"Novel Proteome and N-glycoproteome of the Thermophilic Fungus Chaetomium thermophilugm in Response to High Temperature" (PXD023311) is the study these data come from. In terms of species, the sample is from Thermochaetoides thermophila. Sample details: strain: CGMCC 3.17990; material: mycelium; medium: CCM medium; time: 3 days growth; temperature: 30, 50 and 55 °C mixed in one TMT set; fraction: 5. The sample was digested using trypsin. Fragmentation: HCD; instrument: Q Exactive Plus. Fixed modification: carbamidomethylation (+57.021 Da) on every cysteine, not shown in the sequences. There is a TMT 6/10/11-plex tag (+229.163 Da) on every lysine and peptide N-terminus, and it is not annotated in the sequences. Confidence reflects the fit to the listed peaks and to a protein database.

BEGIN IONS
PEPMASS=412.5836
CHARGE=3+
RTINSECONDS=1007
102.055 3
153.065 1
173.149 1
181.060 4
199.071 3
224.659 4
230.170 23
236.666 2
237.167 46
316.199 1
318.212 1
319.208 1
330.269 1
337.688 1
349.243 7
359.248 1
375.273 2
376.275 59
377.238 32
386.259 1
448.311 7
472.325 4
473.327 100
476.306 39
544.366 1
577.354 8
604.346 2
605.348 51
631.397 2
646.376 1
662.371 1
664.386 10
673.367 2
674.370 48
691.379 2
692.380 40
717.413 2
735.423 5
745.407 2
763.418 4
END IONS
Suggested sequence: FVESAPK
Assignment confidence: 0.99
Mods: only the fixed ones
Formula: C52[13C]8H96N10[15N]2O15
Mass error: -3.0 ppm
Bonds covered: 6 of 6
From protein: Uncharacterized protein (CTHT_0069760, G0SHE7)
Location: 154-160
Stretches of unproven order: none
Peak labels: immonium E (102.06), tag ion (230.17), y2^2 (237.17), y4^2 (316.20), a1 (349.24), y1-17 (359.25), y1 (376.28), b1 (377.24), a2 (448.31), y2 (473.33), b2 (476.31), y3 (544.37), a3 (577.35), b3 (605.35), y4 (631.40), a4 (664.39), b4-18 (674.37), b4 (692.38), a5 (735.42), b5-18 (745.41), b5 (763.42)